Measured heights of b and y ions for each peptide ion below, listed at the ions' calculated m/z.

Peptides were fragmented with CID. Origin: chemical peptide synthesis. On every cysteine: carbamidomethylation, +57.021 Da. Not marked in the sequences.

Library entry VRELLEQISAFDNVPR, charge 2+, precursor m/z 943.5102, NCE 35
272.172   2 y2
371.240   2 y3
385.219   2 b3
485.283   60 y4
498.303   2 b4
600.310   4 y5
611.388   5 b5
740.430   19 b6
747.378   5 y6
807.928   2 b14²⁺
818.416   6 y7
868.489   6 b7
893.976   2 y15²⁺
905.448   20 y8
981.573   7 b8
1018.532   10 y9
1068.605   4 b9
1139.642   5 b10
1146.590   22 y10
1275.633   11 y11
1286.710   3 b11
1388.717   7 y12
1401.737   100 b12
1501.801   6 y13
1515.780   6 b13
1614.849   13 b14
1630.844   7 y14
1711.901   2 b15

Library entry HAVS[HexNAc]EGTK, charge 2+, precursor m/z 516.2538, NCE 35
209.103   33 b2
217.616   6 y4²⁺
305.182   26 y3
308.172   28 b3
392.677   23 b6²⁺
412.206   20 y6²⁺
724.336   30 y5
727.326   34 b5
823.404   100 y6
894.441   28 y7

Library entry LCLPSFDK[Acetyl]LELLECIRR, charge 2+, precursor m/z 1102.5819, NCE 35
387.206   1 b3
544.798   4 y8²⁺
558.792   2 b9²⁺
604.335   9 y4
686.392   100 y10²⁺
718.359   2 b6
733.377   2 y5
743.906   4 y11²⁺
800.918   1 b13²⁺
817.440   3 y12²⁺
833.386   4 b7
846.461   3 y6
860.956   2 y13²⁺
909.483   27 y14²⁺
937.476   1 b15²⁺
959.545   9 y7
966.025   15 y15²⁺
1003.492   2 b8
1046.040   2 y16²⁺
1088.588   4 y8
1116.576   1 b9
1201.672   2 y9
1245.618   3 b10
1371.778   14 y10
1471.786   1 b12
1486.805   2 y11
1600.829   1 b13
1817.958   1 y14

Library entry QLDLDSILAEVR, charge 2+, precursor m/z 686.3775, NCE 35
242.150   1 b2
274.187   6 y2
350.721   1 y6²⁺
357.177   1 b3
470.261   14 b4
565.806   2 y10²⁺
585.288   7 b5
587.351   2 y5
622.348   3 y11²⁺
672.320   4 b6
700.435   12 y6
785.404   2 b7
787.467   21 y7
898.488   1 b8
902.494   100 y8
1098.568   2 b10
1197.636   2 b11

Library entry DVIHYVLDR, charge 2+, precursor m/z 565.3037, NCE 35
175.119   11 y1
215.103   11 b2
290.146   4 y2
328.187   2 b3
401.714   100 y6²⁺
403.230   15 y3
420.734   2 b7²⁺
458.256   71 y7²⁺
465.246   29 b4
502.298   35 y4
507.790   24 y8²⁺
628.309   19 b5
665.362   87 y5
727.377   9 b6
802.421   56 y6
840.461   5 b7
915.505   11 y7
955.488   15 b8